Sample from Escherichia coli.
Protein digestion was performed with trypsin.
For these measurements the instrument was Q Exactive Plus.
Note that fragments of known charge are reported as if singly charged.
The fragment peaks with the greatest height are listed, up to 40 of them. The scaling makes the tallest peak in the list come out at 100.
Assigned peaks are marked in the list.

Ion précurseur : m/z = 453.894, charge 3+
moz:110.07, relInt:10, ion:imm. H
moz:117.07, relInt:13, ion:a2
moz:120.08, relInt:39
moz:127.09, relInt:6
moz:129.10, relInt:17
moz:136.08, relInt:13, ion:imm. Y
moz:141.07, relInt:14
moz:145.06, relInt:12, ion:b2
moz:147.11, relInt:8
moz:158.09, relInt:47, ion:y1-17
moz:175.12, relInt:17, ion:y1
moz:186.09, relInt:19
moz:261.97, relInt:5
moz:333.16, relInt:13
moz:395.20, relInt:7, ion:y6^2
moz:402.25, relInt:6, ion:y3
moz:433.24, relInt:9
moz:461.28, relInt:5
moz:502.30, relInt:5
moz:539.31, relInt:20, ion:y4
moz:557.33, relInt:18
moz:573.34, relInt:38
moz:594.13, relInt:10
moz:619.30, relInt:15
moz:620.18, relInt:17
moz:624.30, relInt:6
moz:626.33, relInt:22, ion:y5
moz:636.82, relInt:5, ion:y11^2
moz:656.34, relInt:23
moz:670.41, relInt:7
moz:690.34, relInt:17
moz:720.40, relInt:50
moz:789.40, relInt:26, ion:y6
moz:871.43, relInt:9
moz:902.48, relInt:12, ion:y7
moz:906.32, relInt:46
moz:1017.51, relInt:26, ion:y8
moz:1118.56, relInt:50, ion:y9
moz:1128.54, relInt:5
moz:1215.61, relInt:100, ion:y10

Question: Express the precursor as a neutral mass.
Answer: Using (m/z − 1.00728) × 3, the mass is 1358.660 Da.

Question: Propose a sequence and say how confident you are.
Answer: SGPTDIYSHQVR [0.99]

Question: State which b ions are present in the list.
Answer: b2.

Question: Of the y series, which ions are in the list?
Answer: y1, y3, y4, y5, y6, y7, y8, y9, y10 and y11.

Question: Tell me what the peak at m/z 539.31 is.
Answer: m/z 539.31 is due to y4, that is, the last 4 residues (HQVR), charge 1+.